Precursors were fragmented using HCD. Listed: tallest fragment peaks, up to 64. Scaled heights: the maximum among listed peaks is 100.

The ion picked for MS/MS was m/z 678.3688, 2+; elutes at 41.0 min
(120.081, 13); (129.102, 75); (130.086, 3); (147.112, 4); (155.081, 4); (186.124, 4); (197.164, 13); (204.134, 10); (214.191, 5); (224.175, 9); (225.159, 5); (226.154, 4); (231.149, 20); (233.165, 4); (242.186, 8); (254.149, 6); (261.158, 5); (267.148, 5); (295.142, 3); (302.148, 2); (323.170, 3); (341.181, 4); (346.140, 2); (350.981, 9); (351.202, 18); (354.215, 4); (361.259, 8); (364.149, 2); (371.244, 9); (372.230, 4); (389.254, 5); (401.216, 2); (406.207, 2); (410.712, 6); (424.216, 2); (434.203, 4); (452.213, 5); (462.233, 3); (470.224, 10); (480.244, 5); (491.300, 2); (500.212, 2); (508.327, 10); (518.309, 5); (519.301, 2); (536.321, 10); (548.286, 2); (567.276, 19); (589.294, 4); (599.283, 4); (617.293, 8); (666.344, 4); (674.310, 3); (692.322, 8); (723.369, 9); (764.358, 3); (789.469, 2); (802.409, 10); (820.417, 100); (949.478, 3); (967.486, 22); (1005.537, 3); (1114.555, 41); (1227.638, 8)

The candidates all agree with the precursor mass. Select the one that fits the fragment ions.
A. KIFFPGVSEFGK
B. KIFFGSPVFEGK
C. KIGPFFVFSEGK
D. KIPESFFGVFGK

A - KIFFPGVSEFGK.

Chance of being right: 99%
Assigned peaks:
120.081,imm. F
129.102,y1-H2O+
130.086,y1-NH3+
147.112,y1+
155.081,int(PG)
186.124,y2-H2O+
204.134,y2+
214.191,a2+
224.175,b2-H2O+
225.159,b2-NH3+
233.165,int(IF-CO)
242.186,b2+
254.149,int(PGV)
261.158,int(IF)
267.148,int(FF-CO)
295.142,int(FF)
302.148,int(FPG)
341.181,int(PGVS)
346.140,int(SEF-H2O)
351.202,y3+
361.259,a3+
364.149,int(SEF)
371.244,b3-H2O+
372.230,b3-NH3+
389.254,b3+
401.216,int(FPGV)
410.712,y8++
462.233,y4-H2O+
470.224,int(PGVSE)
480.244,y4+
508.327,a4+
518.309,b4-H2O+
519.301,b4-NH3+
536.321,b4+
567.276,y5+
617.293,int(PGVSEF)
666.344,y6+
723.369,y7+
789.469,b7+
802.409,y8-H2O+
820.417,y8+
949.478,y9-H2O+
967.486,y9+
1005.537,b9+
1114.555,y10+
1227.638,y11+